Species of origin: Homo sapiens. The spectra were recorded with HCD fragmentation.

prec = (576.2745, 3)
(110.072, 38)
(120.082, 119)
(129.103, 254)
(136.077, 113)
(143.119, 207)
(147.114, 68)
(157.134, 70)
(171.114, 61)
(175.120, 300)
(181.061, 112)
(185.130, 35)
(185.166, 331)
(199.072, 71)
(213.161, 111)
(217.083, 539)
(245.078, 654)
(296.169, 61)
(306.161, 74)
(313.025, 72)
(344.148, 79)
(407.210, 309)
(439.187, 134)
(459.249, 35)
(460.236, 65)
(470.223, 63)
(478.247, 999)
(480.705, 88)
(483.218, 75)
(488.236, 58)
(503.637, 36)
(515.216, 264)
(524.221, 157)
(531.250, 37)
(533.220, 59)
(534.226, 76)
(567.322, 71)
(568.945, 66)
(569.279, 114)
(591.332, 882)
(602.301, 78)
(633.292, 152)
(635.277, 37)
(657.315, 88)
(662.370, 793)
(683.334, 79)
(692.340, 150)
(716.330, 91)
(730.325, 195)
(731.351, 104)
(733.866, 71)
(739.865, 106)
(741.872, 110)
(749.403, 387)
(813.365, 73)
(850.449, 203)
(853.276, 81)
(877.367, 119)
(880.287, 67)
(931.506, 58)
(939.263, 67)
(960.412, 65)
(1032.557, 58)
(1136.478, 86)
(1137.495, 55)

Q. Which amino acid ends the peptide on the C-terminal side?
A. Arginine (R)

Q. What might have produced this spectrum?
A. EDVKEEM(+15.99)TSALATMR
Confidence: secure, 99%
Other contenders: none

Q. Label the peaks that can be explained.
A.
| m/z | ion |
|---|---|
| 157.134 | int. AL-CO |
| 175.120 | y1 |
| 185.130 | int. AL |
| 217.083 | a2 |
| 245.078 | b2 |
| 296.169 | y5++ |
| 306.161 | y2 |
| 344.148 | b3 |
| 407.210 | y3 |
| 439.187 | b7++ |
| 460.236 | y4-H2O |
| 478.247 | y4 |
| 480.705 | b8-H2O++ |
| 524.221 | b9-H2O++ |
| 534.226 | int. KEEM(+15.99) |
| 591.332 | y5 |
| 662.370 | y6 |
| 683.334 | y12-H2O++ |
| 692.340 | y12++ |
| 730.325 | b6 |
| 741.872 | y13++ |
| 749.403 | y7 |
| 813.365 | b7-CH4SO |
| 850.449 | y8 |
| 877.367 | b7 |
| 960.412 | b8-H2O |
| 1136.478 | b10 |

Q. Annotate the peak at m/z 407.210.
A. m/z: 407.210 | Ion: y3 | Description: the last 3 residues (TMR), charge 1+

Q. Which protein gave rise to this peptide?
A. MAP kinase-activated protein kinase 2 (MAPKAPK2, P49137), residues 350 to 364.

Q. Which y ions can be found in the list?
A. y1, y2, y3, y4, y5, y6, y7, y8, y12 and y13.